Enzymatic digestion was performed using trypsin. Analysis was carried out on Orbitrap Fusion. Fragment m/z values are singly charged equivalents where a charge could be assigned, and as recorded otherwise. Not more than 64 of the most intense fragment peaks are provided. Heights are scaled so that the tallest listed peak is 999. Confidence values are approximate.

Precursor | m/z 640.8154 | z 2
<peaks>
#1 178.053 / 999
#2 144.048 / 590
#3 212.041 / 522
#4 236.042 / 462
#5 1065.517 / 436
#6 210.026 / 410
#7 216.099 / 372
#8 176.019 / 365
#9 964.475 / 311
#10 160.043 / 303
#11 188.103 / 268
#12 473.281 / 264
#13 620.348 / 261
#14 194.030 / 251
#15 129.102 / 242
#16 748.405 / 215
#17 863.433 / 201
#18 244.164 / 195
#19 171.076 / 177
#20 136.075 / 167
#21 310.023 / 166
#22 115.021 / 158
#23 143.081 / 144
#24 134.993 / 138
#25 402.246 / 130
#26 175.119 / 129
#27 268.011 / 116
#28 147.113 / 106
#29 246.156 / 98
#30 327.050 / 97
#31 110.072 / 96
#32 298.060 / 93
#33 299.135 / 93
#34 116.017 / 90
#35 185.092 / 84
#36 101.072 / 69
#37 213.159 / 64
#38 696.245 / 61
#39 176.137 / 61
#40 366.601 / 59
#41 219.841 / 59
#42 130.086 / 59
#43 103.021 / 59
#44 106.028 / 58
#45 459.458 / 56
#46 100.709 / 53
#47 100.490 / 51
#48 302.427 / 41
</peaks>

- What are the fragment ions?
  y1+ +R 175.12
y2+ +A 246.16
y4+ +GV 402.25
y5+ +A 473.28
y6+ +F 620.35
y7+ +Q 748.41
y8+ +D 863.43
y9+ +T 964.48
y10+ +T 1065.52
b2+ +NT 216.10
b3-H2O+ 299.14
a2+ 188.10
Imm-Q 101.07

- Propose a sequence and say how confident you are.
  NTTTDQFAGVAR
Reliability: high